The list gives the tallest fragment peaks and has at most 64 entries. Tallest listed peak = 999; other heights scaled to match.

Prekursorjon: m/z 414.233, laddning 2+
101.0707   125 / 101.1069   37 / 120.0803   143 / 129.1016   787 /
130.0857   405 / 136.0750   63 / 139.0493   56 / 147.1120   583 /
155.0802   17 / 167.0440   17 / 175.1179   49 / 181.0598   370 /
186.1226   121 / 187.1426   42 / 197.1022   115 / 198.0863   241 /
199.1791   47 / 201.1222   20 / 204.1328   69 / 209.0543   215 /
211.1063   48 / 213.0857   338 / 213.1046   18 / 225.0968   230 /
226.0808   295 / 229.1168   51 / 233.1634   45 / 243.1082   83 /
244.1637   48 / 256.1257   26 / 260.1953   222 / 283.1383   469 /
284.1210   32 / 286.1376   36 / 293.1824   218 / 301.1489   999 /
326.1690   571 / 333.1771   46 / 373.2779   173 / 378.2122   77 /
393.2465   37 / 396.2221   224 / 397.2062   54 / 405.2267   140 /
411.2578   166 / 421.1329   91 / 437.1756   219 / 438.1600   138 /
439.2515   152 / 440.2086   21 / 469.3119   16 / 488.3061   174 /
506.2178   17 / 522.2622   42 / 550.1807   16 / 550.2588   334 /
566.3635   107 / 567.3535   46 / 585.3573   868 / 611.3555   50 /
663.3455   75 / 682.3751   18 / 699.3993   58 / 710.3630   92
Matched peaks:
ion	m/z
a(1)	101.0707
Imm-K	101.1069
y(1)-H2O	129.1016
y(1)-NH3	130.0857
y(1)	147.1120
int DL-CO	201.1222
int PD	213.0857
b(2)-H2O	225.0968
b(2)-NH3	226.0808
int DL	229.1168
b(2)	243.1082
y(2)	260.1953
y(5)^2	293.1824
int PDL	326.1690
y(3)	373.2779
precursor-H2O^2	405.2267
b(4)-H2O	437.1756
b(4)-NH3	438.1600
int PDLI	439.2515
int NPDL	440.2086
y(4)	488.3061
b(5)-H2O	550.2588
y(5)	585.3573
b(6)-H2O	663.3455
y(6)-NH3	682.3751
y(6)	699.3993
Proposed peptide: QNPDLIK - 0.99
Mods: none
Explained intensity: 59%
Cleavages seen: 6 of 6
Protein's organism: Vibrio cholerae
Measured neutral mass: 826.451 Da

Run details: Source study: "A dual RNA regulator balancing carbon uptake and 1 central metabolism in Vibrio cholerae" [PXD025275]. Organism: Vibrio cholerae O1 biovar El Tor str. N16961. Sample details: material: cell lysate immunoprecipitate; genotype: wild type with SPA-tagged vcdP over-expression plasmid; treatment: anti-FLAG pull-down; medium: LB; time: mid-log phase. Protease for the digest: trypsin. Note that the data were acquired on Q Exactive Plus with HCD fragmentation.